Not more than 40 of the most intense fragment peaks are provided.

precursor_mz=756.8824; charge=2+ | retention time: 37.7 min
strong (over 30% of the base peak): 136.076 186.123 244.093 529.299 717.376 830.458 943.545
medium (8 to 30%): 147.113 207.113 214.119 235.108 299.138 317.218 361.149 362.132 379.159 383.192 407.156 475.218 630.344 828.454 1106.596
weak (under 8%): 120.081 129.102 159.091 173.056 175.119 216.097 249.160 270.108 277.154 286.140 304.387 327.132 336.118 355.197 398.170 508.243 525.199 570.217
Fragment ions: 129.102 y1-H2O | 136.076 imm. Y | 147.113 y1 | 173.056 b2 | 207.113 int(AY-CO) | 216.097 a3 | 235.108 int(AY) | 244.093 b3 | 249.160 int(YL-CO) | 270.108 int(PDG) | 277.154 int(YL) | 286.140 int(STP) | 299.138 int(YY-CO) | 317.218 y3 | 327.132 int(YY) | 379.159 a4 | 383.192 int(PDGI) | 398.170 int(AYY) | 407.156 b4 | 529.299 y5 | 570.217 b5 | 630.344 y6 | 717.376 y7 | 830.458 y8 | 943.545 y9
Likeliest peptide: GDAYYLISTPDGIK (confident)
Modifications: none | Matched intensity: 75%

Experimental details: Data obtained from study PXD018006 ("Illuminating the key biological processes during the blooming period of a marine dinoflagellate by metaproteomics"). Sample origin: Prorocentrum donghaiense. Proteins were digested with trypsin. How were the spectra acquired? On Q Exactive HF, using HCD.